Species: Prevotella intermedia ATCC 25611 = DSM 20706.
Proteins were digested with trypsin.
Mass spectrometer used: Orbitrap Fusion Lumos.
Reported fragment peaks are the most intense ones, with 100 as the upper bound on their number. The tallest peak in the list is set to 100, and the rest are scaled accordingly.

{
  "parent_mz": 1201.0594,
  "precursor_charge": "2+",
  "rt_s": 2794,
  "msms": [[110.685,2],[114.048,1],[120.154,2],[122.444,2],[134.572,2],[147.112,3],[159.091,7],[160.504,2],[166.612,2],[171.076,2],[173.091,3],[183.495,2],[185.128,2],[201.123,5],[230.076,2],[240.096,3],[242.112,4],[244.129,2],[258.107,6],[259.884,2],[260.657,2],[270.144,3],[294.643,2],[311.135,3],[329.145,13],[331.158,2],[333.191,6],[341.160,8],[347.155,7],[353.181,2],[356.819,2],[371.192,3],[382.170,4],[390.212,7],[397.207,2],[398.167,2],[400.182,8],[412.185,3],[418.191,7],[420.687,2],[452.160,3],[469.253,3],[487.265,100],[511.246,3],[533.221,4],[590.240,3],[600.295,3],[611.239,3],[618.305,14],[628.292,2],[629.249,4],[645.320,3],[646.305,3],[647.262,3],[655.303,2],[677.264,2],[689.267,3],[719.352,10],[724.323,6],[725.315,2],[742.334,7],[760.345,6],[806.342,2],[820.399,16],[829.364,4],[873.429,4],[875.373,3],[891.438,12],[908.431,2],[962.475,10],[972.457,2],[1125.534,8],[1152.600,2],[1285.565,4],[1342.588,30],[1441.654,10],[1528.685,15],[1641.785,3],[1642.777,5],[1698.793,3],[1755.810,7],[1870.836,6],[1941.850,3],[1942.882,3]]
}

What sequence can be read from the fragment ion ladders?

Given a precursor m/z of 1201.0594 and a charge of 2+, the neutral mass equals 2400.104 Da.

The y series is read from the C-terminus and starts from water plus a proton (19.018):
y1 147.112: +128.094 = K
y2 333.191: +186.079 = W
y3 390.212: +57.021 = G
y4 487.265: +97.053 = P
y5 618.305: +131.040 = M
y6 719.352: +101.047 = T
y7 820.399: +101.047 = T
y8 891.438: +71.039 = A
y9 962.475: +71.037 = A
y10 1125.534: +163.059 = Y
y11 1285.565: +160.031 = C(+57.02)
y12 1342.588: +57.023 = G
y13 1441.654: +99.066 = V
y14 1528.685: +87.031 = S
y15 1641.785: +113.100 = L/I
y16 1698.793: +57.008 = G
y17 1755.810: +57.017 = G
y18 1870.836: +115.026 = D
Remainder from the last y ion to MH+: 530.28 = an unread stretch

The b ladder begins at 1.007 (a proton) and is read from the N-terminus:
b2 201.123: +200.116 = a gap that could be L/I + S, or T + V
b ion 646.305: +445.182 = an unread stretch
b ion 760.345: +114.040 = a mass that would fit N, or G + G
b ion 873.429: +113.084 = L/I

Joining the ladders at b 201.123 and y 1870.836: 330.16 = an unread stretch

Putting the steps together: [200.116 Da][330.16 Da]DGGLSVGC(cam)YAATTMPGWK. This is not a full sequence. L is written for L/I.

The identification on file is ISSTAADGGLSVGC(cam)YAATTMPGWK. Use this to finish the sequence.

IS accounts for the 200.116 gap (calc. 200.116).
STAA accounts for the 330.16 gap (calc. 330.154).
Peptide mass: 2400.109 Da (calculated).

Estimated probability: 0.99
Ions assigned: y1 at 147.112; imm(W) at 159.091; internal TA at 173.091; b2 at 201.123; internal DGG at 230.076; internal TAA at 244.129; internal AAD at 258.107; b3-H2O at 270.144; internal STAA at 331.158; y2 at 333.191; internal PGW at 341.160; internal SSTA at 347.155; b4-H2O at 371.192; y3 at 390.212; internal GC(cam)YA at 452.160; y4-H2O at 469.253; y4 at 487.265; y5 at 618.305; b7-H2O at 628.292; b7 at 646.305; y6 at 719.352; b9-H2O at 742.334; b9 at 760.345; y7 at 820.399; b10 at 873.429; y8 at 891.438; y9 at 962.475; y10 at 1125.534; y11 at 1285.565; y12 at 1342.588; y13 at 1441.654; y14 at 1528.685; y15 at 1641.785; y15 isotope at 1642.777; y16 at 1698.793; y17 at 1755.810; y18 at 1870.836